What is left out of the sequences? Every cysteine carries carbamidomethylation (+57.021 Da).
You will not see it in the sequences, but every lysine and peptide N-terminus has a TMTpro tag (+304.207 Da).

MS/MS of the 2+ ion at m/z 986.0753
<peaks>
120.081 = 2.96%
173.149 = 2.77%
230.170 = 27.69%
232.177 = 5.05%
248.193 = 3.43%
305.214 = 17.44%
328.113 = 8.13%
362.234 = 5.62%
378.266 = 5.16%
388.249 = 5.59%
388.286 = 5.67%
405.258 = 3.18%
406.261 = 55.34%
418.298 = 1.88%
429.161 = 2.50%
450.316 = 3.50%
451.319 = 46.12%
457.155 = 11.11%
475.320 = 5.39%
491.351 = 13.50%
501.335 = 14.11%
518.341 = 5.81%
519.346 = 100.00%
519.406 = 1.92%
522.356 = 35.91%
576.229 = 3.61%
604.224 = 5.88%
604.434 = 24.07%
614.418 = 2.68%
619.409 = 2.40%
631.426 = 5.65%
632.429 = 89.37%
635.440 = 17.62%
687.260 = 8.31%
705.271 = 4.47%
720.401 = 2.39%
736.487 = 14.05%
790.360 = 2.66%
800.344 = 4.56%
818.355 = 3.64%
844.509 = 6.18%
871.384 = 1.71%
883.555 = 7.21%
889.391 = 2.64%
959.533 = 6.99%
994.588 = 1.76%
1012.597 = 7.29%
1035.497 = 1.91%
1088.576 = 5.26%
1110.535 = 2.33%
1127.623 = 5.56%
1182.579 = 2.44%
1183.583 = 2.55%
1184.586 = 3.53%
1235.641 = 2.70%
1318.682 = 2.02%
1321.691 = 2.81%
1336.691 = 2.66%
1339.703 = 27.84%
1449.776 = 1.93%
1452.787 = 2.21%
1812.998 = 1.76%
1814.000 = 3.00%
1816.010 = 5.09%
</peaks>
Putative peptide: TLIPDDEFTLAK [0.90]
Bonds covered: 10 of 11; Order not shown by the fragments: P4-D5
Ions assigned:
m/z 120.081: immonium F
m/z 305.214: whole tag
m/z 328.113: int PDD
m/z 378.266: a1
m/z 406.261: b1
m/z 451.319: y1
m/z 457.155: int PDDE
m/z 491.351: a2
m/z 501.335: b2-H2O
m/z 519.346: b2
m/z 522.356: y2
m/z 604.224: int PDDEF
m/z 604.434: a3
m/z 614.418: b3-H2O
m/z 632.429: b3
m/z 635.440: y3
m/z 705.271: int PDDEFT
m/z 736.487: y4
m/z 844.509: b5
m/z 883.555: y5
m/z 959.533: b6
m/z 994.588: y6-H2O
m/z 1012.597: y6
m/z 1088.576: b7
m/z 1127.623: y7
m/z 1235.641: b8
m/z 1318.682: b9-H2O
m/z 1321.691: y9-H2O
m/z 1336.691: b9
m/z 1339.703: y9
m/z 1449.776: b10
m/z 1452.787: y10

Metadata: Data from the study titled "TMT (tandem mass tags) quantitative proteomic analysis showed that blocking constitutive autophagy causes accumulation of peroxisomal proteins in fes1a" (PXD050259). This one is from Arabidopsis thaliana. Recorded for this sample: material: seedlings; medium: MS solid medium. Protease for the digest: trypsin. The measurements used Q Exactive HF as the mass spectrometer and HCD for fragmentation.